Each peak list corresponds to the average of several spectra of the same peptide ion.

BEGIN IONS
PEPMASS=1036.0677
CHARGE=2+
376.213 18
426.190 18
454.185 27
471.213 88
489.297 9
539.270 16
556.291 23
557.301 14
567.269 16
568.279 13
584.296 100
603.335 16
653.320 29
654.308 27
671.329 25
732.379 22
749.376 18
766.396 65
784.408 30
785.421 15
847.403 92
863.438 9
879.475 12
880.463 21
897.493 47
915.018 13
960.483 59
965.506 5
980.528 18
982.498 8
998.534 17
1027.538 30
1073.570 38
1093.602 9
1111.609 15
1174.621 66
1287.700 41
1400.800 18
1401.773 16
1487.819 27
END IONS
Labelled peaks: 376.213 = y4, 489.297 = y5, 603.335 = y6, 732.379 = y7, 847.403 = y8, 960.483 = y9, 1073.570 = y10, 1174.621 = y11, 1287.700 = y12, 1400.800 = y13, 1487.819 = y14, 471.213 = b4, 584.296 = b5, 671.329 = b6, 784.408 = b7, 897.493 = b8, 998.534 = b9, 1111.609 = b10, 454.185 = b4-NH3, 567.269 = b5-NH3, 653.320 = b6-H2O, 654.308 = b6-NH3, 766.396 = b7-H2O, 879.475 = b8-H2O, 880.463 = b8-NH3, 980.528 = b9-H2O, 1093.602 = b10-H2O, 1027.538 = p-NH3++, 785.421 = b7 iso1
Putative peptide: NELNISILTLLDENIASAK (0.99)
Molecular formula: C90H155N23O32
Explained intensity: 87%
Bonds covered: 12 of 18
Residues the ladder does not order: N1-N4, A16-K19

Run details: The origin of the sample is Zea mays. The fragments were produced by CID.